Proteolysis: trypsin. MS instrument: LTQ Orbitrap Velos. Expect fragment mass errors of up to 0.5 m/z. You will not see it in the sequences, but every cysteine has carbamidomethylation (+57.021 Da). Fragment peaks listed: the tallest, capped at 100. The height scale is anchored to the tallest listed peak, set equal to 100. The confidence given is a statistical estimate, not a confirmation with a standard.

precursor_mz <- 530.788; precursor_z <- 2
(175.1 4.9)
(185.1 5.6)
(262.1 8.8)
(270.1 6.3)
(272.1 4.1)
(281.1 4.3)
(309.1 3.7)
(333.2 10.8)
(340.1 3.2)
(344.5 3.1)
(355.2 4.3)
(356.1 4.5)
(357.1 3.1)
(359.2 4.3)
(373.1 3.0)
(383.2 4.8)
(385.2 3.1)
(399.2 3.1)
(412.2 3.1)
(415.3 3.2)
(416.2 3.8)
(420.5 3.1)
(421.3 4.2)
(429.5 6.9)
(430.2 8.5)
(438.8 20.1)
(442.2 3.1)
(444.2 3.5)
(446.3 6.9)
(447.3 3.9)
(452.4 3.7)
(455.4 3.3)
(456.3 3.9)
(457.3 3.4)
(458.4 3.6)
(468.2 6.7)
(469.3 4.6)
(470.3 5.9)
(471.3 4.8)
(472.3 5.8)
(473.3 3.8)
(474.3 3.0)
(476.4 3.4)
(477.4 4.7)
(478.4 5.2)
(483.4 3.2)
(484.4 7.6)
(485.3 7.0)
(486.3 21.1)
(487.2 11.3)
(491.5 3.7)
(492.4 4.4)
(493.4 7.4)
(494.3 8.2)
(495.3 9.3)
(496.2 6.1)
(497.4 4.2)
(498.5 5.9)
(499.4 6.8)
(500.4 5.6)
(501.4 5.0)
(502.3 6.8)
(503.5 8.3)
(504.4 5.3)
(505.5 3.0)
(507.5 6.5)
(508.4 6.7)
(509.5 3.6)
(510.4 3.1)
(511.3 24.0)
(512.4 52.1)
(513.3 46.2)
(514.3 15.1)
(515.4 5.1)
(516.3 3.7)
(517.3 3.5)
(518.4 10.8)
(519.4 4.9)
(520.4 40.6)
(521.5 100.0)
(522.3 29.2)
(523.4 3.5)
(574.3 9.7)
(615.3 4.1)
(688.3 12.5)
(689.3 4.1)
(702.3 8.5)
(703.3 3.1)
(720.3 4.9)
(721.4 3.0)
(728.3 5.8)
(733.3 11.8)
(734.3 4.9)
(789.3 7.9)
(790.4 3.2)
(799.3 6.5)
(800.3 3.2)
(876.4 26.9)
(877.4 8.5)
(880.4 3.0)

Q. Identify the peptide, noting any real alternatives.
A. ALSSQQLASR - 0.99

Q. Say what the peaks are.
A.
| m/z | ion |
|---|---|
| 175.1 | y1 |
| 262.1 | y2 |
| 333.2 | y3 |
| 446.3 | y4 |
| 574.3 | y5 |
| 702.3 | y6 |
| 789.3 | y7 |
| 876.4 | y8 |
| 438.8 | y8^2+ |
| 495.3 | y9^2+ |
| 185.1 | b2 |
| 272.1 | b3 |
| 359.2 | b4 |
| 615.3 | b6 |
| 728.3 | b7 |
| 799.3 | b8 |
| 486.3 | y9-H2O^2+ |
| 521.5 | p-H2O^2+ |
| 703.3 | y6 isotope |
| 790.4 | y7 isotope |
| 800.3 | b8 isotope |
| 877.4 | y8 isotope |

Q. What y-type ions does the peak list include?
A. y1, y2, y3, y4, y5, y6, y7, y8 and y9.

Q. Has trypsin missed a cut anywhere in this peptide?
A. Zero.